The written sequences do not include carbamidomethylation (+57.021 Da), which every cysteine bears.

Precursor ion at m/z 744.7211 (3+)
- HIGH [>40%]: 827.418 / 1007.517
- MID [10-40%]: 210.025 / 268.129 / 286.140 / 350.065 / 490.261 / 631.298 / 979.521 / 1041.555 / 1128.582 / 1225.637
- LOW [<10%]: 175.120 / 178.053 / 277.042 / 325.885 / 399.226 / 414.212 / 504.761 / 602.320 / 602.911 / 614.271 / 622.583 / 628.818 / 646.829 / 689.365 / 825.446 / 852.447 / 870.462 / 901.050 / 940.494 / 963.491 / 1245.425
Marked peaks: 175.120 y1; 631.298 y5; 827.418 y7; 414.212 y7^2+; 940.494 y8; 1041.555 y9; 1128.582 y10; 1225.637 y11; 870.462 b8; 1007.517 b9; 646.829 b12^2+; 614.271 y5-NH3; 852.447 b8-H2O; 979.521 a9; 268.129 internal-PST-H2O; 286.140 internal-PST; 399.226 internal-PSTL
Match: GVHRVGYTHPSTLPVPCAQR, probability 0.90
Calculated mass: 2231.1382 Da
Error: +1.5 ppm
Matched intensity: 66%
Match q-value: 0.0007
Precursor neutral mass: 2231.141 Da

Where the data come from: Species in the dataset: Leishmania tarentolae and Trypanosoma cruzi cruzi. The digest was prepared with trypsin. The measurements were made on Q Exactive.